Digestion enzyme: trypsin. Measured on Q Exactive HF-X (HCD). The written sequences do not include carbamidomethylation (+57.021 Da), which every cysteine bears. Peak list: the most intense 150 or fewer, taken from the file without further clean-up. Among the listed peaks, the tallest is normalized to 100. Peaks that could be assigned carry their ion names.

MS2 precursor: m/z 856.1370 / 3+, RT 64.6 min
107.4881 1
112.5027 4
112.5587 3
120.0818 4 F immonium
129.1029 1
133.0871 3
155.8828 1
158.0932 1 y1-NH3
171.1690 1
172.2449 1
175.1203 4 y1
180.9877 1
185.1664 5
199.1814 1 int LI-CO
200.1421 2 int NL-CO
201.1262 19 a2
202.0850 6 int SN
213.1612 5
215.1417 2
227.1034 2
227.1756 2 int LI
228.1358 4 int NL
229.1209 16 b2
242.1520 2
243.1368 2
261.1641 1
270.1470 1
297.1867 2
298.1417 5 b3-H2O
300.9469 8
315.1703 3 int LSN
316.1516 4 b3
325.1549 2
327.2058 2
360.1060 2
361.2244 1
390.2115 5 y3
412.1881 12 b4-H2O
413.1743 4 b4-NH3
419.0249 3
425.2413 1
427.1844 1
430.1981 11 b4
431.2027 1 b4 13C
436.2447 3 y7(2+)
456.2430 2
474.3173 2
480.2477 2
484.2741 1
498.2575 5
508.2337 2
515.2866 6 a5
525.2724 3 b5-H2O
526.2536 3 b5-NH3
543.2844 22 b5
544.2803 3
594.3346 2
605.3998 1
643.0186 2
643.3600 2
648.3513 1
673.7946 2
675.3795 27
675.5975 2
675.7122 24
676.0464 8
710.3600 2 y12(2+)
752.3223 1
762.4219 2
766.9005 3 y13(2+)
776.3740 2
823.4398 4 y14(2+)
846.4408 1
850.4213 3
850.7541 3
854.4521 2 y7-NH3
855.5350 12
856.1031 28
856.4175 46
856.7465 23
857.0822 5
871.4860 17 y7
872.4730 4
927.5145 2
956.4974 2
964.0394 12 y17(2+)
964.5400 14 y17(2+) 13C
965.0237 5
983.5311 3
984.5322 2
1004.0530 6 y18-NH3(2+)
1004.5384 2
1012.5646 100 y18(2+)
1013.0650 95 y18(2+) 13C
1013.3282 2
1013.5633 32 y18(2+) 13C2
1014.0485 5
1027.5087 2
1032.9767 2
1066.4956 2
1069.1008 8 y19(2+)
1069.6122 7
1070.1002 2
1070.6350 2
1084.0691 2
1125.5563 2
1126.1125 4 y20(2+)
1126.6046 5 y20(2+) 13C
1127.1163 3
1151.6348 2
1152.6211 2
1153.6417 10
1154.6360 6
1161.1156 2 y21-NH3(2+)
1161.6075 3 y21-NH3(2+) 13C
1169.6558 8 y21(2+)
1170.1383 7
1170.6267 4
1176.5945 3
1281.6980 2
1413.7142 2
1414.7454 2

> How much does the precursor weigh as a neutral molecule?
2565.389 Da, which is the difference m/z − 1.00728 multiplied by 3.

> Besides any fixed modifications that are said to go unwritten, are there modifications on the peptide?
No reportable modification.

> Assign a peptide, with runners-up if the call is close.
DLSNLPPALIISAQFDPLRDQSR
Posterior probability: 0.99

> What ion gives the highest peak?
m/z 1012.5646 is y18(2+): the last 18 residues (PPALIISAQFDPLRDQSR), charge 2+.

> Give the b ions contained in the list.
b2, b3, b4 and b5.

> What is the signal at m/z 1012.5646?
Identity of m/z 1012.5646: y18(2+) - the last 18 residues (PPALIISAQFDPLRDQSR), charge 2+.

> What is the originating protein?
Alpha/beta hydrolase (BTBSAS_10145, A0A1D2K034, Brochothrix thermosphacta), residues 280 to 302.